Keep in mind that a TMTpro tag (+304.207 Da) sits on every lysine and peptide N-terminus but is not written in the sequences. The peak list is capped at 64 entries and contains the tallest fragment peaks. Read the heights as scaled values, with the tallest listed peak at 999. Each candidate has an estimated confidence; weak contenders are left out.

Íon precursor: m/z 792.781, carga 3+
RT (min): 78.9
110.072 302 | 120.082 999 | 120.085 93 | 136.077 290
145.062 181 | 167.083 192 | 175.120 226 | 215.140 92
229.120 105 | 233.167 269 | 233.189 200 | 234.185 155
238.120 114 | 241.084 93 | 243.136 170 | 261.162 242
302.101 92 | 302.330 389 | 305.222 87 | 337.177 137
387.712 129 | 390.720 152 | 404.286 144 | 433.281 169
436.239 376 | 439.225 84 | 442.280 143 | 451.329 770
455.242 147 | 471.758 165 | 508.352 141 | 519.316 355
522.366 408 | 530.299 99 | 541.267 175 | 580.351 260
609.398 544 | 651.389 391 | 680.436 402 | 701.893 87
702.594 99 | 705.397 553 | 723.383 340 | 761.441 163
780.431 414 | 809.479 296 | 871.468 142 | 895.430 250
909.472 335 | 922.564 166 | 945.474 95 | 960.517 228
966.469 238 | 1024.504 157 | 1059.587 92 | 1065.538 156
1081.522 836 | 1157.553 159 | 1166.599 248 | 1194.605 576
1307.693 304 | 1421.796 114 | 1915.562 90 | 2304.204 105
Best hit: QFAEEN[Deamidated]GLLFLEASAK [0.99]
Molecular formula: C96[13C]14H172N20[15N]4O33; Theoretical neutral mass: 2375.2870 Da; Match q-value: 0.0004; Protein match: Ras-related protein Rab-14 (Rab14, Q91V41); Protein positions: 141-156; Taxon: Mus musculus; Measured neutral mass: 2375.321 Da; Residues whose order the peaks leave open: none
Peak identities: 120.082 = immonium F, 302.101 = EN[Deamidated]G internal, 433.281 = b1, 451.329 = y1, 522.366 = y2, 580.351 = b2, 609.398 = y3, 651.389 = b3, 680.436 = y4, 780.431 = b4, 809.479 = y5, 909.472 = b5, 922.564 = y6, 1024.504 = b6, 1081.522 = b7, 1194.605 = b8, 1307.693 = b9

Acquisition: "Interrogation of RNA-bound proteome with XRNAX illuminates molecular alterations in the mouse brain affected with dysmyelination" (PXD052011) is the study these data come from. Derived from Mus musculus. The study used XRNAX RNA-protein interactome capture after UV crosslinking of mouse brain homogenates to profile RNA-bound proteins in dysmyelinated (shiverer) brain compared with wild type, alongside whole brain proteomics. Homogenization by cryo-pulverization or Dounce homogenization was also compared. Samples were TMT-multiplexed, so each run holds several conditions. Experimental condition: material: whole brain. Proteins were digested with trypsin. Note that the data were acquired on Q Exactive HF-X with HCD fragmentation.